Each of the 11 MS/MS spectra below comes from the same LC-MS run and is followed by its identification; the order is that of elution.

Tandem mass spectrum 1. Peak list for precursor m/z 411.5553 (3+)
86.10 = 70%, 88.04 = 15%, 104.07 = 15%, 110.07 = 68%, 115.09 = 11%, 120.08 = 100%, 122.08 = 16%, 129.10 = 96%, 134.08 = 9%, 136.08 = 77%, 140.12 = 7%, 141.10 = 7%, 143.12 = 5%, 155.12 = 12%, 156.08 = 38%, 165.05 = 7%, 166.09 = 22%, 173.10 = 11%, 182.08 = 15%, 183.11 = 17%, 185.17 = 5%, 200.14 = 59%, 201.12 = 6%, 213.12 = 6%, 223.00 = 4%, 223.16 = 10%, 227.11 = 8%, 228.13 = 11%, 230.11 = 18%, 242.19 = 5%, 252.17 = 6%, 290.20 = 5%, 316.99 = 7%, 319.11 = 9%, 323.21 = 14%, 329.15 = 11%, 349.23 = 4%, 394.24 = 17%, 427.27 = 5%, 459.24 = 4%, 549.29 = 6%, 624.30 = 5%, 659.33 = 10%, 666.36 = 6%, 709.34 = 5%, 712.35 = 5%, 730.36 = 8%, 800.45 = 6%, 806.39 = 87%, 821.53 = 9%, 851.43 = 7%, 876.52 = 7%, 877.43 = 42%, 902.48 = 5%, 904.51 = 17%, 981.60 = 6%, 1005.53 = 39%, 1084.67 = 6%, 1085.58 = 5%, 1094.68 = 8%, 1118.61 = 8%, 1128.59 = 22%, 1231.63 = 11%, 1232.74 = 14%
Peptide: NLKAPSRHYF (0.99)
Monoisotopic mass: 1231.6462 Da
Error: -1.7 ppm
Bonds covered: 7 of 9
Protein: Intraflagellar transport protein 57 homolog (IFT57, Q9NWB7)
Peak labels:
- y1, 166.09
- y2, 329.15
- y5, 709.34
- y6, 806.39
- y7, 877.43
- y8, 1005.53
- y9, 1118.61
- b2, 228.13
- b4, 427.27
- b8, 904.51
- a2, 200.14
- a8, 876.52
- internal-LK, 242.19
- immonium L/I, 86.10
- immonium H, 110.07
- immonium F, 120.08
- immonium Y, 136.08

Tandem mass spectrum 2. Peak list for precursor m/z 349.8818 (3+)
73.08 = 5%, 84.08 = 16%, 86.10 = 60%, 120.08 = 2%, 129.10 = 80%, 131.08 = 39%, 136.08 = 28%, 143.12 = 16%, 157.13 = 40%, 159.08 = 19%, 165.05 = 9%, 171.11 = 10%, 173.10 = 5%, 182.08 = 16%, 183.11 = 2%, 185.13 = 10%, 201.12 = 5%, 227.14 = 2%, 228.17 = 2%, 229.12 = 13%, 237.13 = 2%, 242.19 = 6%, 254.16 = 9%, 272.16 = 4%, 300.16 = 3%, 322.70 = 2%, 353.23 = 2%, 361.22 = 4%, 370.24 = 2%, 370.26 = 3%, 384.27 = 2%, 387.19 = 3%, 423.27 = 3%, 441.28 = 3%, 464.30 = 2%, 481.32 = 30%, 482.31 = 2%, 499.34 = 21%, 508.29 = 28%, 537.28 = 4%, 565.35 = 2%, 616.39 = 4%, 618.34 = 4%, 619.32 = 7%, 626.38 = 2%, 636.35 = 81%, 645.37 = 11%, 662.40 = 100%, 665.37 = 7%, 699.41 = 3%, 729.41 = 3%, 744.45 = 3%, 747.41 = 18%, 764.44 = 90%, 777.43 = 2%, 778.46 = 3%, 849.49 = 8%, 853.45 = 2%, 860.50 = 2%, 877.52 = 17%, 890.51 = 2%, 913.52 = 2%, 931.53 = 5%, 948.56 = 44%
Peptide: VAIKQFRSV (0.99)
Monoisotopic mass: 1046.6237 Da
Error: -0.1 ppm
Bonds covered: 6 of 8
Protein: Atlastin-2 (ATL2, Q8NHH9)
Peak labels:
- y3, 361.22
- y4, 508.29
- y5, 636.35
- y6, 764.44
- y7, 877.52
- y8, 948.56
- b2, 171.11
- y5-H2O, 618.34
- y5-NH3, 619.32
- y6-NH3, 747.41
- y7-NH3, 860.50
- y8-NH3, 931.53
- b8-NH3, 913.52
- a2, 143.12
- internal-AI-CO, 157.13
- internal-AI, 185.13
- internal-IK, 242.19
- internal-IKQ, 370.24
- internal-AIKQ, 441.28
- immonium K-NH3, 84.08
- immonium L/I, 86.10
- immonium F, 120.08
Further peaks fit a co-eluting peptide: SAIDPRVKY (3+, m/z 350.20): b2 159.08, y1 182.08, b3 272.16, b4 387.19, y4 565.35, y5 662.40, y6 777.43, y7 890.51

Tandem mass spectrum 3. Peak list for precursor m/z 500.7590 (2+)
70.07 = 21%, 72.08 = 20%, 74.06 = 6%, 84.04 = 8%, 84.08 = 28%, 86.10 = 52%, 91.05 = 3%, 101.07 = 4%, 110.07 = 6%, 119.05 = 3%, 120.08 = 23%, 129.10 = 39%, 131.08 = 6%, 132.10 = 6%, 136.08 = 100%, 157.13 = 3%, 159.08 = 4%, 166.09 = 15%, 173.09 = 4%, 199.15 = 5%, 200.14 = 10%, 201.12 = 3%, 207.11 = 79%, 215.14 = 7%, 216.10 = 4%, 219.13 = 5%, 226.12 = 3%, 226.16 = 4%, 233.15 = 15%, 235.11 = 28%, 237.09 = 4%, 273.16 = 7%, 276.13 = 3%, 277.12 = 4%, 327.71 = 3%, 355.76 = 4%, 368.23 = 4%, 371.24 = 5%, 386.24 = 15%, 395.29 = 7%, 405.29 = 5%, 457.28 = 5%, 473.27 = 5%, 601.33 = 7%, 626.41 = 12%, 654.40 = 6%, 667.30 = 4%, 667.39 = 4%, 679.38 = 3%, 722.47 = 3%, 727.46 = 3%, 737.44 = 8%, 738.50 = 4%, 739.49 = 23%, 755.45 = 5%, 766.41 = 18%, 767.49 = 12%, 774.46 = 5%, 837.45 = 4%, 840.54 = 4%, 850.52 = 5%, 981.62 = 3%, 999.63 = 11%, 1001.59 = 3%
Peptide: YASGKISQF (0.99)
Monoisotopic mass: 999.5025 Da
Error: +0.9 ppm
Bonds covered: 4 of 8
Protein: Large ribosomal subunit protein bL19m (MRPL19, P49406)
Peak labels:
- y1, 166.09
- y6, 679.38
- y7, 766.41
- y8, 837.45
- b2, 235.11
- y2-H2O, 276.13
- y2-NH3, 277.12
- a2, 207.11
- internal-AS-CO, 131.08
- internal-AS, 159.08
- internal-IS, 201.12
- internal-SQ, 216.10
- internal-SGK, 273.16
- internal-SGKI, 386.24
- internal-KISQ, 457.28
- immonium Q-NH3, 84.04
- immonium K-NH3, 84.08
- immonium L/I, 86.10
- immonium Q, 101.07
- immonium F, 120.08
- immonium Y, 136.08

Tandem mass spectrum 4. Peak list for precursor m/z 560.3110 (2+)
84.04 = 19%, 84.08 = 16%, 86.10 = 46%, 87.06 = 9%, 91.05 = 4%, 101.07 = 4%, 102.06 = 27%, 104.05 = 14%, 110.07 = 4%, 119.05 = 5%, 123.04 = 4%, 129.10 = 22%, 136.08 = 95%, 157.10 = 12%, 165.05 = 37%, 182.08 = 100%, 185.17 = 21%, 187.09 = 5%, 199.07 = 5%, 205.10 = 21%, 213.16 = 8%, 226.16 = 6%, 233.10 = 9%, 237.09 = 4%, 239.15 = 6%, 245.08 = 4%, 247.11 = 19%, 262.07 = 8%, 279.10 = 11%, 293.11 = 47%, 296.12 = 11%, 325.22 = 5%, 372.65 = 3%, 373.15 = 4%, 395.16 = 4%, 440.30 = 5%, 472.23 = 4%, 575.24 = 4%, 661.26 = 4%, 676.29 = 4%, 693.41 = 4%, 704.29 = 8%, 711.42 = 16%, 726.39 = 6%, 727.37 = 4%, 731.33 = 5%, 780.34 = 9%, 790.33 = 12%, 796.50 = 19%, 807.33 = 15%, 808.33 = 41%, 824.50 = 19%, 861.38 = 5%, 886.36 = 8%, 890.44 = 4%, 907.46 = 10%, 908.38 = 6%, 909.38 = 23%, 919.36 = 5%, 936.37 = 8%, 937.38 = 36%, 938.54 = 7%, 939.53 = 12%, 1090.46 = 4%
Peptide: LVARPSSINY (0.99)
Monoisotopic mass: 1118.6084 Da
Error: -0.9 ppm
Bonds covered: 5 of 9
Protein: Syntenin-1 (SDCBP, O00560)
Peak labels:
- y1, 182.08
- y2, 296.12
- y8, 907.46
- b2, 213.16
- b4, 440.30
- b7, 711.42
- b8, 824.50
- b9, 938.54
- y2-NH3, 279.10
- y8-NH3, 890.44
- b7-H2O, 693.41
- a2, 185.17
- a8, 796.50
- immonium L/I, 86.10
- immonium N, 87.06
- immonium Y, 136.08

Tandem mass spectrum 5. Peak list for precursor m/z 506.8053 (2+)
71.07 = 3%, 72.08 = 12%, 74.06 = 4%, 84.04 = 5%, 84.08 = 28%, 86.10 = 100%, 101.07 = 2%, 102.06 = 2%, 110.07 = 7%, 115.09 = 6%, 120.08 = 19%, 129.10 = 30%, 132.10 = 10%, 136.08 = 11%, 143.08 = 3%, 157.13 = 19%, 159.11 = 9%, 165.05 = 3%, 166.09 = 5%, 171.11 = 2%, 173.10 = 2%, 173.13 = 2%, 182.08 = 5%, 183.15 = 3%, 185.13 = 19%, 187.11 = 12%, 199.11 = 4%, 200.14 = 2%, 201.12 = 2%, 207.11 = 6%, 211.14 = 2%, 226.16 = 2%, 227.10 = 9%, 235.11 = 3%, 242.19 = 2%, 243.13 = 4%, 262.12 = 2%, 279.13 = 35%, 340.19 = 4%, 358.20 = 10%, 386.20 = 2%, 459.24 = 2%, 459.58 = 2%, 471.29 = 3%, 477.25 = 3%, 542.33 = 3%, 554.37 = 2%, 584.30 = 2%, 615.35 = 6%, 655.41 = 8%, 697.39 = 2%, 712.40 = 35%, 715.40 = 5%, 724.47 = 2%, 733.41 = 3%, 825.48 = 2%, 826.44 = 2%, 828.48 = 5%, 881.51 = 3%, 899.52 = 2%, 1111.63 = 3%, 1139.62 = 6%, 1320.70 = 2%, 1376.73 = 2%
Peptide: IAIKQTPEL (0.99)
Monoisotopic mass: 1011.5964 Da
Error: -0.4 ppm
Bonds covered: 6 of 8
Protein: ADAM DEC1 (ADAMDEC1, O15204)
Peak labels:
- y1, 132.10
- y3, 358.20
- y4, 459.24
- y6, 715.40
- y7, 828.48
- y8, 899.52
- b2, 185.13
- b5, 554.37
- b6, 655.41
- b8, 881.51
- y2-H2O, 243.13
- y3-H2O, 340.19
- y6-H2O, 697.39
- a2, 157.13
- internal-IKQT, 471.29
- immonium T, 74.06
- immonium E-H2O, 84.04
- immonium K-NH3, 84.08
- immonium L/I, 86.10
- immonium Q, 101.07
- immonium E, 102.06

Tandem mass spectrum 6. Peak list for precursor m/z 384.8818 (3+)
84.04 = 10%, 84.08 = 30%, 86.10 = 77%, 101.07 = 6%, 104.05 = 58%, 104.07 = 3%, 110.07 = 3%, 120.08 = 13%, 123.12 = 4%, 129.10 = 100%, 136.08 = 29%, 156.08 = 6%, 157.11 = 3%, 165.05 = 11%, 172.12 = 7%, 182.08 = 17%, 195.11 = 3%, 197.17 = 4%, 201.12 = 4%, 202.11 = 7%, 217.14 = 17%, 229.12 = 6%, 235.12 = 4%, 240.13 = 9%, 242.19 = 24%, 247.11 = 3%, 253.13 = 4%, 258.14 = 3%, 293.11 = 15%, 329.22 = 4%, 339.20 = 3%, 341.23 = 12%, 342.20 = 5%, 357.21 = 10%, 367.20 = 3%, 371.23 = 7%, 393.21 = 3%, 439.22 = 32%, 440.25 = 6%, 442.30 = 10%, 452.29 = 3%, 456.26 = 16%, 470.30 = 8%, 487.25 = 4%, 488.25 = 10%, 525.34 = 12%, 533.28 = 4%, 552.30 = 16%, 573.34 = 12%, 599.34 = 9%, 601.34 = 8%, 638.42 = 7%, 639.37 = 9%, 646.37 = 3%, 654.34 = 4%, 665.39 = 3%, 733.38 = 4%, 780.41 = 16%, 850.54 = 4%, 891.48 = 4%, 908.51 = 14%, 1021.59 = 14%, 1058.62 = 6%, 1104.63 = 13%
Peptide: MLKDIIKEY (0.99)
Monoisotopic mass: 1151.6260 Da
Error: -2.1 ppm
Bonds covered: 7 of 8
Protein: Melanoma-associated antigen D2 (MAGED2, Q9UNF1)
Peak labels:
- y1, 182.08
- y3, 439.22
- y4, 552.30
- y5, 665.39
- y6, 780.41
- y7, 908.51
- y8, 1021.59
- b4, 488.25
- b5, 601.34
- y2-H2O, 293.11
- y7-NH3, 891.48
- a2, 217.14
- a5, 573.34
- internal-DI-CO, 201.12
- internal-DI, 229.12
- internal-KE-H2O, 240.13
- internal-LK, 242.19
- internal-KE, 258.14
- internal-DII, 342.20
- internal-LKD, 357.21
- internal-IKE, 371.23
- internal-LKDI, 470.30
- immonium E-H2O, 84.04
- immonium K-NH3, 84.08
- immonium L/I, 86.10
- immonium M, 104.05
- immonium Y, 136.08

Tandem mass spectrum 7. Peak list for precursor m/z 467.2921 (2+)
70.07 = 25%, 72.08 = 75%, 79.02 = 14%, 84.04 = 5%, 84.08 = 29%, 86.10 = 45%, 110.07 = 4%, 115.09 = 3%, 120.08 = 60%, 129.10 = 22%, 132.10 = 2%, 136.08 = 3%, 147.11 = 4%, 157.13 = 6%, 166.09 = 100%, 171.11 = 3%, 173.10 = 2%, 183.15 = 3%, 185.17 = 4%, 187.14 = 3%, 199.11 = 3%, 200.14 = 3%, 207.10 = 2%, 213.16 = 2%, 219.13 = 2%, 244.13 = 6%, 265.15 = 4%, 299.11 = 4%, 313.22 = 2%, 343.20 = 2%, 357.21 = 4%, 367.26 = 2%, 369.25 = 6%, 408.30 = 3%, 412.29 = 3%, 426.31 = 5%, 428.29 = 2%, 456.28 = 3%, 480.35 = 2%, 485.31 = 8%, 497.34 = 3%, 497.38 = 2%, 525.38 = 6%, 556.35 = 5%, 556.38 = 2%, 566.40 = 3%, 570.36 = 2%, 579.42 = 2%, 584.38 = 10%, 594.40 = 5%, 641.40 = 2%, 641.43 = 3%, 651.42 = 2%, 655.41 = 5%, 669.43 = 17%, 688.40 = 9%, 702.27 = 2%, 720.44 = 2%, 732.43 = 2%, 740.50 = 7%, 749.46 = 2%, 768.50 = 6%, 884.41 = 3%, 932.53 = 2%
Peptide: LAKLVSGVF (0.99)
Monoisotopic mass: 932.5695 Da
Error: +0.2 ppm
Bonds covered: 6 of 8
Protein: DNA polymerase iota (POLI, Q9UNA4)
Peak labels:
- y1, 166.09
- y2, 265.15
- y7, 749.46
- b3, 313.22
- b4, 426.31
- b5, 525.38
- b7, 669.43
- b8, 768.50
- y7-NH3, 732.43
- b4-H2O, 408.30
- b6-H2O, 594.40
- b7-H2O, 651.42
- a2, 157.13
- a5, 497.38
- a7, 641.43
- a8, 740.50
- internal-LV-CO, 185.17
- internal-AK, 200.14
- internal-LV, 213.16
- internal-VSG, 244.13
- internal-VSGV, 343.20
- internal-LVSG, 357.21
- internal-AKLV, 412.29
- internal-KLVS, 428.29
- immonium V, 72.08
- immonium K-NH3, 84.08
- immonium L/I, 86.10
- immonium F, 120.08

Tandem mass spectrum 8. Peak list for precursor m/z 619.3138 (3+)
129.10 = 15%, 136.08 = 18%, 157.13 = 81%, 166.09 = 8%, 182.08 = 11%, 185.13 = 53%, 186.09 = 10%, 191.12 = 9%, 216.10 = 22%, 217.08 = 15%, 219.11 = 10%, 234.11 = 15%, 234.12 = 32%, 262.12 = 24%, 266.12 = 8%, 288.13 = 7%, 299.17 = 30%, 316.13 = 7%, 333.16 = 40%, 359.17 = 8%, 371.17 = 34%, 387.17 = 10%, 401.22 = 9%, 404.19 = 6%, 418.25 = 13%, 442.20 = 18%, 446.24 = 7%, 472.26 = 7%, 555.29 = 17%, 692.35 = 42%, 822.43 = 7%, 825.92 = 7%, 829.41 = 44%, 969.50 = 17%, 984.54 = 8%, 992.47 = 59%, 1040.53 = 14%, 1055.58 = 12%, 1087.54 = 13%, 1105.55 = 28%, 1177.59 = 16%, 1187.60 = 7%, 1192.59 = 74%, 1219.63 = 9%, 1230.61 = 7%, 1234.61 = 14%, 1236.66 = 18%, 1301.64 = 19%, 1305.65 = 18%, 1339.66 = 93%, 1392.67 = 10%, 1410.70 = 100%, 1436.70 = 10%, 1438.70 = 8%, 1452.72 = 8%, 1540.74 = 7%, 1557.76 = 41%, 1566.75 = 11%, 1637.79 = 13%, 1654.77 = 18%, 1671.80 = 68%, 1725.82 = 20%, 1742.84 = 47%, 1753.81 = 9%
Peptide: LANFAFSIYHHLAHQS (0.99)
Monoisotopic mass: 1854.9166 Da
Error: +1.6 ppm
Bonds covered: 14 of 15
Protein: Alpha-1-antiproteinase (SERPINA1, P34955)
Peak labels:
- y2, 234.11
- y3, 371.17
- y3++, 186.09
- y4, 442.20
- y5, 555.29
- y6, 692.35
- y7, 829.41
- y8, 992.47
- y9, 1105.55
- y10, 1192.59
- y11, 1339.66
- y12, 1410.70
- y13, 1557.76
- y14, 1671.80
- y15, 1742.84
- b2, 185.13
- b3, 299.17
- b4, 446.24
- b11, 1301.64
- y2-H2O, 216.10
- y2-NH3, 217.08
- y9-H2O, 1087.54
- y13-NH3, 1540.74
- y14-NH3, 1654.77
- y15-NH3, 1725.82
- a2, 157.13
- a4, 418.25
- internal-FA-CO, 191.12
- internal-FA, 219.11
- internal-NF-CO, 234.12
- internal-NF, 262.12
- internal-HQ, 266.12
- internal-ANF, 333.16
- internal-ANFA, 404.19
- immonium Y, 136.08

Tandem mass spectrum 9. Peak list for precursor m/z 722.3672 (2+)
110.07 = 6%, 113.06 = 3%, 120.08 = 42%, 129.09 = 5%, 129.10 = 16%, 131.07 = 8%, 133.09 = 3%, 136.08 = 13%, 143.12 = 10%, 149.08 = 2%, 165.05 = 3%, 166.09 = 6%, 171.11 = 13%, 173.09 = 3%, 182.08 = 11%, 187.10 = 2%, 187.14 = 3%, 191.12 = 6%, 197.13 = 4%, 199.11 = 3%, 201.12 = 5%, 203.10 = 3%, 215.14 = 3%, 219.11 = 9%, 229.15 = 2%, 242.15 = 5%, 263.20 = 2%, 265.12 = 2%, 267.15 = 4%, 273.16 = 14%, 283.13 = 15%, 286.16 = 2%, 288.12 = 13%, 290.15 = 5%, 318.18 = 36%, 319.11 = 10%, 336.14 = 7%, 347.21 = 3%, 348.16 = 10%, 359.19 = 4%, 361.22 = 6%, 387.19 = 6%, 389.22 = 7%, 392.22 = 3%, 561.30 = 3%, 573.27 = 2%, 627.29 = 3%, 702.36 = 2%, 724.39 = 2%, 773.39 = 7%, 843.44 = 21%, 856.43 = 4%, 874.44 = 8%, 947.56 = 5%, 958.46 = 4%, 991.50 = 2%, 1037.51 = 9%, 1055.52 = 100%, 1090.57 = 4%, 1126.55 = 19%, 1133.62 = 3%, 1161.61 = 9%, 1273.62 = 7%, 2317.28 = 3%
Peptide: VAFAPDGRYLATY (0.99)
Monoisotopic mass: 1442.7194 Da
Error: +0.3 ppm
Bonds covered: 8 of 12
Protein: WD repeat-containing protein 7 (WDR7, Q9Y4E6)
Peak labels:
- y1, 182.08
- y2, 283.13
- y7, 843.44
- y8, 958.46
- y9, 1055.52
- y10, 1126.55
- y11, 1273.62
- b2, 171.11
- b3, 318.18
- b4, 389.22
- b10, 1090.57
- b11, 1161.61
- y2-H2O, 265.12
- y9-H2O, 1037.51
- a2, 143.12
- a4, 361.22
- a11, 1133.62
- internal-AT, 173.09
- internal-AF-CO, 191.12
- internal-AF, 219.11
- internal-AFA, 290.15
- internal-PDGRYL, 702.36
- immonium F, 120.08
- immonium Y, 136.08

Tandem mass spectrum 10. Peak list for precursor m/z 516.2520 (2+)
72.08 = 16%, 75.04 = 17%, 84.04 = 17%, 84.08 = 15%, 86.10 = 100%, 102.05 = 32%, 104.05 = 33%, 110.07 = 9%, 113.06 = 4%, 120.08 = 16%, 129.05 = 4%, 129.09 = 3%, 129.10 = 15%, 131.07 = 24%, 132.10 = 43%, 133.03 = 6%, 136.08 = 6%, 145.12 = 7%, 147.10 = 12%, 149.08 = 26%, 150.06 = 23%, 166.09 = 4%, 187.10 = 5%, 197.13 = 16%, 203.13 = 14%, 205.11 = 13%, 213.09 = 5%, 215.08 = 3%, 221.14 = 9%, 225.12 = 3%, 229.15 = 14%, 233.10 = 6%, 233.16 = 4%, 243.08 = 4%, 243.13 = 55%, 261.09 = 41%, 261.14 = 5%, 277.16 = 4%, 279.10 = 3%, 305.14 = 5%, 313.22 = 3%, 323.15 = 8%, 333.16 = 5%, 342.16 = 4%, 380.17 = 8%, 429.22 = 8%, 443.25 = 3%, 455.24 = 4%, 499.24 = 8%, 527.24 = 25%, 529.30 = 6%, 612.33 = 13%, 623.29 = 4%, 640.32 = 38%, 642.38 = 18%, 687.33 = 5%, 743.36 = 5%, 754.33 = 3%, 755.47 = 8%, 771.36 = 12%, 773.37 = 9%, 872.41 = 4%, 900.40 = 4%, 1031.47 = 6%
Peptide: NAHGFIMEL (0.99)
Monoisotopic mass: 1030.4906 Da
Error: -1.1 ppm
Bonds covered: 6 of 8
Protein: ABC-type oligopeptide transporter ABCB9 (ABCB9, Q9NP78)
Peak labels:
- y1, 132.10
- y2, 261.14
- b3, 323.15
- b4, 380.17
- b5, 527.24
- b6, 640.32
- b7, 771.36
- b8, 900.40
- y2-H2O, 243.13
- b3-H2O, 305.14
- b6-NH3, 623.29
- b7-NH3, 754.33
- a5, 499.24
- a6, 612.33
- a7, 743.36
- a8, 872.41
- internal-ME-CO, 233.10
- internal-ME-H2O, 243.08
- internal-ME, 261.09
- internal-HGF, 342.16
- internal-HGFI, 455.24
- immonium E-H2O, 84.04
- immonium L/I, 86.10
- immonium E, 102.05
- immonium M, 104.05
- immonium H, 110.07
- immonium F, 120.08

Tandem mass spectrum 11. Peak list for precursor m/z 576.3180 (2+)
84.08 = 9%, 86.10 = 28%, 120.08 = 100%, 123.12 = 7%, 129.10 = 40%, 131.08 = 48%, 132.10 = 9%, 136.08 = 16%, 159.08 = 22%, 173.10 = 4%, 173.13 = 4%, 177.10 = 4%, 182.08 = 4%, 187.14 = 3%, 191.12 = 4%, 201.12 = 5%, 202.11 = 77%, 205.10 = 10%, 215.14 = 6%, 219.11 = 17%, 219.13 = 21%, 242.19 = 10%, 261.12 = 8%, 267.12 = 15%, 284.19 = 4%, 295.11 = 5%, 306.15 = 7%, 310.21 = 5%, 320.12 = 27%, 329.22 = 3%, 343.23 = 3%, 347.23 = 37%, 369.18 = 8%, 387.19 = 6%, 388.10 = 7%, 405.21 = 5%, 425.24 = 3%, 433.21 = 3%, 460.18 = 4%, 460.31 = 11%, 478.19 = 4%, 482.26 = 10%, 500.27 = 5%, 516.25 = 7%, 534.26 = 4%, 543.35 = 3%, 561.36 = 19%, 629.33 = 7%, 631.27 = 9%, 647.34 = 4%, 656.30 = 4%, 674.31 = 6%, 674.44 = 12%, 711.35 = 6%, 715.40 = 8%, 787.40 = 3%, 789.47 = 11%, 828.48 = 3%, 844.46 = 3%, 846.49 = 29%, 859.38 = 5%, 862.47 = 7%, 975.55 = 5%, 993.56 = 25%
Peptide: SAFGDLTIKSL (0.99)
Monoisotopic mass: 1150.6234 Da
Error: -1.7 ppm
Bonds covered: 9 of 10
Protein: Multivesicular body subunit 12A (MVB12A, Q96EY5)
Peak labels:
- y1, 132.10
- y2, 219.13
- y3, 347.23
- y4, 460.31
- y5, 561.36
- y6, 674.44
- y7, 789.47
- y8, 846.49
- y9, 993.56
- b2, 159.08
- b3, 306.15
- b5, 478.19
- y2-H2O, 201.12
- y3-H2O, 329.22
- y5-H2O, 543.35
- y8-H2O, 828.48
- y9-H2O, 975.55
- b5-H2O, 460.18
- b7-H2O, 674.31
- b8-H2O, 787.40
- a2, 131.08
- internal-FG-CO, 177.10
- internal-LT-CO, 187.14
- internal-AF-CO, 191.12
- internal-FG, 205.10
- internal-LT, 215.14
- internal-AF, 219.11
- internal-IK, 242.19
- internal-FGD, 320.12
- internal-TIK, 343.23
- internal-GDLT, 387.19
- internal-FGDL, 433.21
- immonium K-NH3, 84.08
- immonium L/I, 86.10
- immonium F, 120.08

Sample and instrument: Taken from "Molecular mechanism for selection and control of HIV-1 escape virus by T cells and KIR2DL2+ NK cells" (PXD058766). The study's record names Homo sapiens and Human immunodeficiency virus 1. The study examines how HLA-C*12:02-restricted CD8+ T cells select an HIV-1 Pol escape mutant (PolV472A) and how KIR2DL2+ NK cells recognise cells infected with it. HLA class I immunopeptidomes were profiled from CD4.221-C*12:02 cells infected with wild-type NL4-3 or the PolV472A mutant virus, each sample split into odd and even HPLC fraction pools. HLA class I-peptide complexes immunoprecipitated with W6/32 from infected cells, acid-eluted, RP-HPLC pre-fractionated into odd/even pools; nanoLC C18 60 min gradient, Q Exactive HF-X DDA, HCD. Experimental condition: strain: CD4.221-C*12:02; material: B lymphoblastoid cells; treatment: HIV-1 NL4-3 PolV472A infection; genotype: virus Pol V472A mutant; time: 3 days post infection; extract: HLA class I peptides (W6/32 immunoprecipitation); fraction: even fraction pool. Sample preparation did not include digestion with a protease.